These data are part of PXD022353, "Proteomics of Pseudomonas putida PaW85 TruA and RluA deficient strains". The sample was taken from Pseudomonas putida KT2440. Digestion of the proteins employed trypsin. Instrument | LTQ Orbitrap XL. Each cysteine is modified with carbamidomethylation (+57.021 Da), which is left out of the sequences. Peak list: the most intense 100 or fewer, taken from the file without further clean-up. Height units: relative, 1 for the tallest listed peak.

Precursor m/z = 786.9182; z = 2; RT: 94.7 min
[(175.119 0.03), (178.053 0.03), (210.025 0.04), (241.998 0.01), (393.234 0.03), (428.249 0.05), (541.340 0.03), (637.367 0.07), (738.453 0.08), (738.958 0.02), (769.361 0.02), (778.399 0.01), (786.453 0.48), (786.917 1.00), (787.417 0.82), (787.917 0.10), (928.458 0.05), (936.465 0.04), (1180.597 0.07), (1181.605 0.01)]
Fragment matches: 175.119 y1, 393.234 b3, 637.367 y5, 778.399 precursor-NH3^2, 786.917 precursor^2, 787.417 precursor^2 M+1, 787.917 precursor^2 M+2, 936.465 b8, 1180.597 y10, 1181.605 y10 M+1
Top candidate: VHRPAYPDYVSIR
Assignment confidence: good, 90%
Next best: nothing close
Calculated mass: 1571.8209 Da
Precursor error: +0.6 ppm
Bond coverage: 3 of 12
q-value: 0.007
Protein match: NAD-specific glutamate dehydrogenase (gdhB, Q88L55)
Protein's organism: Pseudomonas putida
Measured neutral mass: 1571.822 Da
Stretches of unproven order: V1-R3, P4-D8, Y9-I12